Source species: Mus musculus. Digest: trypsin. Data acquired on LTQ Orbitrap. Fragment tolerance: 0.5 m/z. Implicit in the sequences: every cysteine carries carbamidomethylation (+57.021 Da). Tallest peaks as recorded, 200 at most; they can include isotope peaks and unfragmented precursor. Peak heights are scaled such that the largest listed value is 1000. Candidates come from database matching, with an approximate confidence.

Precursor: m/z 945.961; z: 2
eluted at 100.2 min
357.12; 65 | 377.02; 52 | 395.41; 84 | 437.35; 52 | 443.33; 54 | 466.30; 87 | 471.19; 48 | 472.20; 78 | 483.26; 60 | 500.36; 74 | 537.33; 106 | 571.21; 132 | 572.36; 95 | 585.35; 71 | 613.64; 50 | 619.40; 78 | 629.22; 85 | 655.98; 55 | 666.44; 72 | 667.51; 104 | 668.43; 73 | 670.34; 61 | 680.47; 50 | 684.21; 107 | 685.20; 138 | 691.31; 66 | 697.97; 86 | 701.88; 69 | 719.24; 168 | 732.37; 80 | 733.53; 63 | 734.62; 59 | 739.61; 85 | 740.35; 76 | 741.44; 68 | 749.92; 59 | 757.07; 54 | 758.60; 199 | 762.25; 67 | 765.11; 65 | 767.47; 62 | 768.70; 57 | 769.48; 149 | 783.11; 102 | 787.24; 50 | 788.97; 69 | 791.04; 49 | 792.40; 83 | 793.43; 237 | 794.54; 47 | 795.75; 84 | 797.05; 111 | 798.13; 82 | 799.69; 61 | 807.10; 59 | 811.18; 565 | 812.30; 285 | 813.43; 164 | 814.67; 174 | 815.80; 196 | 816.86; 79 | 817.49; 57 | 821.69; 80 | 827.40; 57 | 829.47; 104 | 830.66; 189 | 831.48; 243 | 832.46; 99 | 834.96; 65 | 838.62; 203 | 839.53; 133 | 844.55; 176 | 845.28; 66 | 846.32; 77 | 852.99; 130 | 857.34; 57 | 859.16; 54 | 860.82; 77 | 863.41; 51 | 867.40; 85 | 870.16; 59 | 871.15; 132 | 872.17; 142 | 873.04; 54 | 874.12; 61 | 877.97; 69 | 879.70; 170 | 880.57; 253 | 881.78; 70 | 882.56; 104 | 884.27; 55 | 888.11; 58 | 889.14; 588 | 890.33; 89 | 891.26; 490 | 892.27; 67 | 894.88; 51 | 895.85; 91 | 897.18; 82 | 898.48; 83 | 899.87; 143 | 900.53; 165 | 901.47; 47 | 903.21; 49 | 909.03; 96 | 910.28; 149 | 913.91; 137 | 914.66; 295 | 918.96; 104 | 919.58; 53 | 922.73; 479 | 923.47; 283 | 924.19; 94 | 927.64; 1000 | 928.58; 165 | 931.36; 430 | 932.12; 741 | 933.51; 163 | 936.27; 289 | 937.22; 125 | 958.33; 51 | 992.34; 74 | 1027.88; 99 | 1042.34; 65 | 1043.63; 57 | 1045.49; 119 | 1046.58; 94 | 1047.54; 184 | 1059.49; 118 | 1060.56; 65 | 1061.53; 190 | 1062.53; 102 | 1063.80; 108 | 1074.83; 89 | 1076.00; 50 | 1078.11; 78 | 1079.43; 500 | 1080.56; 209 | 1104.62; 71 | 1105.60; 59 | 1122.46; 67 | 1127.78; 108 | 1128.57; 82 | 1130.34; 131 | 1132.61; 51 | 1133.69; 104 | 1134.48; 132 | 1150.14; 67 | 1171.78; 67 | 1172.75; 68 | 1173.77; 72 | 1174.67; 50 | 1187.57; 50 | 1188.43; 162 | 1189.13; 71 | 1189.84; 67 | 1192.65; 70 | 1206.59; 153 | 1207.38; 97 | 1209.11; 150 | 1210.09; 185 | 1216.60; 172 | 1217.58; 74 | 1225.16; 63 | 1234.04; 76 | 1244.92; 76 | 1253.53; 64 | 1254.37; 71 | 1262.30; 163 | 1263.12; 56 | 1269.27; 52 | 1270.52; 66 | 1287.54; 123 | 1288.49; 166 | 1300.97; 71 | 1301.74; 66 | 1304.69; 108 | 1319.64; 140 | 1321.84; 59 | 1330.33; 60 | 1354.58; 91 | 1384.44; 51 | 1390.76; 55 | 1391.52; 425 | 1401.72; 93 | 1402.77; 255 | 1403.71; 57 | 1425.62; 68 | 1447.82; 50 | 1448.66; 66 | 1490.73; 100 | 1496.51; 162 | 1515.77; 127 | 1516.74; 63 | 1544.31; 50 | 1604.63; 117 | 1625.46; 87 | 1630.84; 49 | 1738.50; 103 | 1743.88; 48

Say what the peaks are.
* 395.41 = y3
* 466.30 = y4
* 472.20 = a5
* 483.26 = b5-NH3
* 500.36 = b5
* 537.33 = y5
* 629.22 = b6
* 740.35 = b7-NH3
* 769.48 = y7
* 827.40 = b8-NH3
* 844.55 = b8 or y15-H2O++
* 889.14 = y16++
* 900.53 = y8
* 901.47 = y8 isotope
* 1047.54 = y9
* 1122.46 = b10
* 1134.48 = y10
* 1206.59 = b11-NH3
* 1354.58 = b12
* 1391.52 = y12
* 1425.62 = b13
* 1490.73 = y13
* 1496.51 = b14
* 1604.63 = y14

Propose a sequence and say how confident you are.
1) NATNVEQSFMTMAAEIK(+6) (99%)